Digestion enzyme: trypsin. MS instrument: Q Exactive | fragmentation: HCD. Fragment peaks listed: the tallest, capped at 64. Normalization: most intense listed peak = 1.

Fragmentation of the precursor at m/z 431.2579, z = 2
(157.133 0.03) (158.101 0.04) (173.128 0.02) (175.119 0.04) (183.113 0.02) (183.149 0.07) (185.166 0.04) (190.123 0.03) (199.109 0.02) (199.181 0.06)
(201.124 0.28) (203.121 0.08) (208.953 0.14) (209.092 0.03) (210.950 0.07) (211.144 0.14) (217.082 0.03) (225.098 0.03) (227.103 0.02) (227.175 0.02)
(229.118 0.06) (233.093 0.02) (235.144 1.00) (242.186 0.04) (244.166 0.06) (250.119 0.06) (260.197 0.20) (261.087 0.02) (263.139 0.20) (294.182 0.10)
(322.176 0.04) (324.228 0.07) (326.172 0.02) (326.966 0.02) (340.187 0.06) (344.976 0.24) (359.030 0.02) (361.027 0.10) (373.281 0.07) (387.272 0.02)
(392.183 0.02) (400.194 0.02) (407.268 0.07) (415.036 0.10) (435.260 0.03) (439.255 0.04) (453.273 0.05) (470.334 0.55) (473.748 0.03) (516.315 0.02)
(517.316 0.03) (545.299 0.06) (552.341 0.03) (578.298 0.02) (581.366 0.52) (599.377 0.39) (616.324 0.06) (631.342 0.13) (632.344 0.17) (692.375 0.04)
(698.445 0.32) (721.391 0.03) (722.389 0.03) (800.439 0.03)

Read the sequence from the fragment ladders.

The neutral mass of the precursor (m/z 431.2579, 2+) is 860.501 Da.

The y series is read from the C-terminus and starts from water plus a proton (19.018):
y2 260.197: +241.179 = tentatively K + L/I, order unknown
y3 373.281: +113.084 = L/I
y4 470.334: +97.053 = P
y5 599.377: +129.043 = E
y6 698.445: +99.068 = V
From: last y ion; to: whole peptide (MH+); difference: 163.06 = Y

b-ion series, N-terminus onward, starting at 1.007 (a proton):
b2 263.139: +262.132 = tentatively V + Y, order unknown
b3 392.183: +129.044 = E

Result: YVEPL{241.179}, incomplete where a mass is shown. Mass does not tell L from I, so L stands for either.

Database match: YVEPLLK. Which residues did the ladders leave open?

241.179 Da is LK, whose residues add up to 241.179.
Peptide mass: 860.501 Da (calculated).

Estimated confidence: very high
Assigned peaks:
y2	260.197
y3	373.281
y4	470.334
y5	599.377
y6	698.445
b2	263.139
b3	392.183
y2-H2O	242.186
y5-H2O	581.366
a2	235.144
int PL-CO	183.149
int EP-CO	199.109
int LL-CO	199.181
int VE-CO	201.124
int EP-H2O	209.092
int PL	211.144
int EP	227.103
int LL	227.175
int VE	229.118
int EPL-H2O	322.176
int PLL	324.228
int VEP	326.172
int EPL	340.187
int VEPL	439.255
int EPLL	453.273